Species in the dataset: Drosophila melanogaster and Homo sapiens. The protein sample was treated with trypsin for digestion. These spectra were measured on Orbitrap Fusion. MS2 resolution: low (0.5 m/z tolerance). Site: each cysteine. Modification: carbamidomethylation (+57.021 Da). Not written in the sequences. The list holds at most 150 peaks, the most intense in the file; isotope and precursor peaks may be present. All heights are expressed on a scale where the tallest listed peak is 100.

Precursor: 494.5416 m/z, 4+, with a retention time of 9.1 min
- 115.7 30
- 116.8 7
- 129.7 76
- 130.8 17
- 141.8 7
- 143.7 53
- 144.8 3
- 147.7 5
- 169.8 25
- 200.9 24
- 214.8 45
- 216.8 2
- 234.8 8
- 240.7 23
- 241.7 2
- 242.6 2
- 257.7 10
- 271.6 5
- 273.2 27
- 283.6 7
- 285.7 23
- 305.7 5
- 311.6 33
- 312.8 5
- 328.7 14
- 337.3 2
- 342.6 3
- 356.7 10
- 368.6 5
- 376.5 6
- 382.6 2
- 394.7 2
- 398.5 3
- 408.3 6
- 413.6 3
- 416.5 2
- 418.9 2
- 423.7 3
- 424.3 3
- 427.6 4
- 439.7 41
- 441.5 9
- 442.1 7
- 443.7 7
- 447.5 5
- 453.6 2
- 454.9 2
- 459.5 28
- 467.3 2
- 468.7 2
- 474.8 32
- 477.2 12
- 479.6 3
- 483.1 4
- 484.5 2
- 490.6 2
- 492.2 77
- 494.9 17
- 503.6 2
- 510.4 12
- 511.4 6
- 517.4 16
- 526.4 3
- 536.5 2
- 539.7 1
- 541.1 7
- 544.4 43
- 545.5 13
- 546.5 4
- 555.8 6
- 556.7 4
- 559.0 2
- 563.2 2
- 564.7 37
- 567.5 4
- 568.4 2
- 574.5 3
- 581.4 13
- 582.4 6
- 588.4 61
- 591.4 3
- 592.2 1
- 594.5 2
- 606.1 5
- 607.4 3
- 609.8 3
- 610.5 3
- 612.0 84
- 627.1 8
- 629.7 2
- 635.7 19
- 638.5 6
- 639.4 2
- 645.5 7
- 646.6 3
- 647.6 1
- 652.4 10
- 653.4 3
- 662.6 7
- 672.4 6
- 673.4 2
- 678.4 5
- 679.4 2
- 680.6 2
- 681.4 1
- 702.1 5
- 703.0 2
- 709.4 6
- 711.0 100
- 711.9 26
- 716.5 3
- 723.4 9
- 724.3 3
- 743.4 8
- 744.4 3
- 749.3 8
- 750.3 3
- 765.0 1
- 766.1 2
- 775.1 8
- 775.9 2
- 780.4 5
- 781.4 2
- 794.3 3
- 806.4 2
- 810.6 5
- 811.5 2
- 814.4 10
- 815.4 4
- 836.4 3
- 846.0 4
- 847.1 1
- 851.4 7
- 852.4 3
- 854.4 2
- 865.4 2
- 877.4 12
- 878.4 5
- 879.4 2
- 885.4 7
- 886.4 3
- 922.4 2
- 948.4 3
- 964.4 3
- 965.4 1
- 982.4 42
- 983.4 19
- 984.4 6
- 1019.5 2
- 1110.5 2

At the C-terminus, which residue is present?
K, that is, lysine.

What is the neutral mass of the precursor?
The calculation (m/z − 1.00728) × 4 returns 1974.137 Da.

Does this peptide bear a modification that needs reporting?
No, nothing to report.

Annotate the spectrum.
* 544.4 = y6
* 672.4 = y7 +K
* 743.4 = y8 +A
* 814.4 = y9 +A
* 982.4 = y11 +PA
* 492.2 = y11^2+
* 711.0 = y16^2+
* 775.1 = y17^2+ +K
* 517.4 = y17^3+
* 564.7 = y19^3+ +AA
* 588.4 = y20^3+ +A
* 612.0 = y21^3+ +A
* 635.7 = y22^3+ +A
* 723.4 = b9
* 794.3 = b10 +A
* 510.4 = b18^3+
* 581.4 = b14^2+ or b21^3+
* 652.4 = b8 or b16^2+
* 545.5 = y6 13C
* 673.4 = y7 13C
* 724.3 = b9 13C
* 744.4 = y8 13C
* 815.4 = y9 13C
* 983.4 = y11 13C

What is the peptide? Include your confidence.
  AAAAAAKPAAAKPAAAKPAAASK (near certain)